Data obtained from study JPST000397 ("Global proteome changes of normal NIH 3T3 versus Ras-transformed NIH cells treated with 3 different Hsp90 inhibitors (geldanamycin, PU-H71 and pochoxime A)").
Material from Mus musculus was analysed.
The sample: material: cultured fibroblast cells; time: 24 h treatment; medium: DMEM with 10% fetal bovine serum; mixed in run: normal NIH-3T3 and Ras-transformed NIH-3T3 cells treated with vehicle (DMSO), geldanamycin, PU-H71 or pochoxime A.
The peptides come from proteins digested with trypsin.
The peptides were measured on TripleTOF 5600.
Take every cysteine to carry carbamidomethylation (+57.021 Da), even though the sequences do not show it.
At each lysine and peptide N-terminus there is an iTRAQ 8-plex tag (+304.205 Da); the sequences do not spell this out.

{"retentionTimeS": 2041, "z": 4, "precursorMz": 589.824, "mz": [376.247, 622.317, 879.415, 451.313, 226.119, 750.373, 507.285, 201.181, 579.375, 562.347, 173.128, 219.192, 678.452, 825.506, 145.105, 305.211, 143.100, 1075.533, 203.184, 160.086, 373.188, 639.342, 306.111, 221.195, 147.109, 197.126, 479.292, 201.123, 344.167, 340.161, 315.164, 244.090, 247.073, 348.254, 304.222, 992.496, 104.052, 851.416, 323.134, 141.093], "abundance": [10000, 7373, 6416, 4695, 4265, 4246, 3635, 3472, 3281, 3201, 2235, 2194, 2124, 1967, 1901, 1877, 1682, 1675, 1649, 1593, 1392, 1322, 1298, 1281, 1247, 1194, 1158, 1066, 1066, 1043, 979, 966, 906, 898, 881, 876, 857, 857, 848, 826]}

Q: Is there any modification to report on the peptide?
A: The answer is no.

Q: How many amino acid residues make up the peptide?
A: The peptide is 15 residues long.

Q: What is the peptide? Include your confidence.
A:
- AMDQEITVNPQFVQK: very high

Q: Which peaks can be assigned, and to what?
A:
- 104.052: imm. M
- 173.128: int(TV-CO)
- 201.123: int(TV)
- 226.119: int(PQ)
- 244.090: int(DQ)
- 247.073: int(MD)
- 305.211: tag ion
- 315.164: int(TVN)
- 340.161: int(NPQ)
- 348.254: a1
- 373.188: int(PQF)
- 376.247: b1
- 451.313: y1
- 479.292: a2
- 507.285: b2
- 562.347: y2-NH3
- 579.375: y2
- 622.317: b3
- 678.452: y3
- 750.373: b4
- 825.506: y4
- 851.416: a5
- 879.415: b5
- 992.496: b6
- 1075.533: b7-H2O